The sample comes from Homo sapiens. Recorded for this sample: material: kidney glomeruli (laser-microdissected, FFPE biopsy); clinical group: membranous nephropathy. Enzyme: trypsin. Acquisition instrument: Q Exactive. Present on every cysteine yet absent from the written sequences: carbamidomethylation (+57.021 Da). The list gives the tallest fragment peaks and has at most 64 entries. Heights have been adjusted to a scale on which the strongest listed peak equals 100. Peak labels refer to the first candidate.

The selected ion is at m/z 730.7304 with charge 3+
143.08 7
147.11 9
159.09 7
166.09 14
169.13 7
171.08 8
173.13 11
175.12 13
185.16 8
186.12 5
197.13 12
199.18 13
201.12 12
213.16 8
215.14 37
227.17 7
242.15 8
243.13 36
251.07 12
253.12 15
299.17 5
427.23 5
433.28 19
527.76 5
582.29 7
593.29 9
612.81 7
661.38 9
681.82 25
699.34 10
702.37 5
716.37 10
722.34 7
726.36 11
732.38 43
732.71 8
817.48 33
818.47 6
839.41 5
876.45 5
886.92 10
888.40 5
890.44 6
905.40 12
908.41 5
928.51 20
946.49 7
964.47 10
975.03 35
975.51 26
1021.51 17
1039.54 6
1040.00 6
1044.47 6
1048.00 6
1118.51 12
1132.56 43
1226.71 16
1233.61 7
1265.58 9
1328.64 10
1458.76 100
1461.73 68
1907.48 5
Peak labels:
147.11  y1
433.28  y4
661.38  y6
817.48  y8
1226.71  y12
243.13  b2
964.47  b9
1132.56  b11
928.51  y9-NH3
215.14  a2
299.17  int IQG
Top hit: LEAELAAHEPAIQGVLDTGKK
How sure: 0.90
Other contenders: none in contention
Mods: none
Formula: C96H160N26O32
Error: +0.1 ppm
Matched intensity: 25%
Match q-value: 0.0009
Organism: Homo sapiens
Order taken from the database: L1-E2, A3-E9, P10-A11, I12-Q13, G14-V15, L16-D17, T18-K20